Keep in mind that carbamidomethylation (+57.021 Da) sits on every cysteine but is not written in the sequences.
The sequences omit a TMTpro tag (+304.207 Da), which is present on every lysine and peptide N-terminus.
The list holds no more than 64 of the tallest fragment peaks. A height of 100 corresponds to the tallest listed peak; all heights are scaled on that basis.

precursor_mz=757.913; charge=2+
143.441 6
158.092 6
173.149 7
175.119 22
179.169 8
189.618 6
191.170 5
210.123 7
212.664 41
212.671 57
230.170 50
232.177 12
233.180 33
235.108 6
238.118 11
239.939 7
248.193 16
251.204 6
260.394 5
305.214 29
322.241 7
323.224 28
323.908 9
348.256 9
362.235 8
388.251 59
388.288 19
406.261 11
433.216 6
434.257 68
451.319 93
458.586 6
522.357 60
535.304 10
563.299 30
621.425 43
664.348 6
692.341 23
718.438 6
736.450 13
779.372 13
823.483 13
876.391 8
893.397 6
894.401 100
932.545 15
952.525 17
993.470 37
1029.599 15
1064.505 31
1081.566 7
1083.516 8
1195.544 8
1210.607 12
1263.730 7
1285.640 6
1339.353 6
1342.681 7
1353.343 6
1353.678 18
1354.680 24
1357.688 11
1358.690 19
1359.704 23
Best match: EEESDVAK (prob. 99%)
PTMs: only the fixed ones | Calculated monoisotopic mass: 1513.8121 Da | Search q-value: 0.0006 | Observed mass: 1513.811 Da
Peak identities:
894.40 b(5)
451.32 y(1)
434.26 b(1)
522.36 y(2)
621.43 y(3)
993.47 b(6)
1064.51 b(7)
563.30 b(2)
305.21 tag ion
692.34 b(3)
952.53 y(6)
736.45 y(4)
779.37 b(4)
823.48 y(5)
406.26 a(1)
535.30 a(2)
876.39 b(5)-H2O
1081.57 y(7)
718.44 y(4)-H2O
664.35 a(3)

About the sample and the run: Sampled organism(s): Rattus norvegicus. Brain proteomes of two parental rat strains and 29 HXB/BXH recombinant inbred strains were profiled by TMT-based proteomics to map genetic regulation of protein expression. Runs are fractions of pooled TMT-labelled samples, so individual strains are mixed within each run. Protease: trypsin. Peptides were fragmented with HCD and the spectra were recorded on Orbitrap Fusion.